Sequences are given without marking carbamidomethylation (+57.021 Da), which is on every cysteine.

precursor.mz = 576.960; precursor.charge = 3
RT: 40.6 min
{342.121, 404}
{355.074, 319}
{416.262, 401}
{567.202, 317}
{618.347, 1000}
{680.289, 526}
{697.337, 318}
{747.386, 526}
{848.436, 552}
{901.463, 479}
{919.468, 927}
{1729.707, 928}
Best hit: NAGPEDLIATEAMLQR
Assignment confidence: 90%
Mods: none | Chemical formula: C72H121N21O26S | Explained intensity: 71% | Bonds covered: 5 of 15 | Stretches of unproven order: N1-I8, A12-M13, L14-R16
Explained peaks: 416.262 (y3); 618.347 (y5); 747.386 (y6); 848.436 (y7); 919.468 (y8); 901.463 (y8-H2O); 567.202 (b6-NH3); 680.289 (b7-NH3)

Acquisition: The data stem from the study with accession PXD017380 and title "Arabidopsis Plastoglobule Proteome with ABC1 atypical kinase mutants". Sample origin: Arabidopsis thaliana. Sample conditions: strain: Col-0; time: 2.5 weeks growth; medium: soil, 16 hour photoperiod. Protein cleavage by trypsin. Instrument | Q Exactive.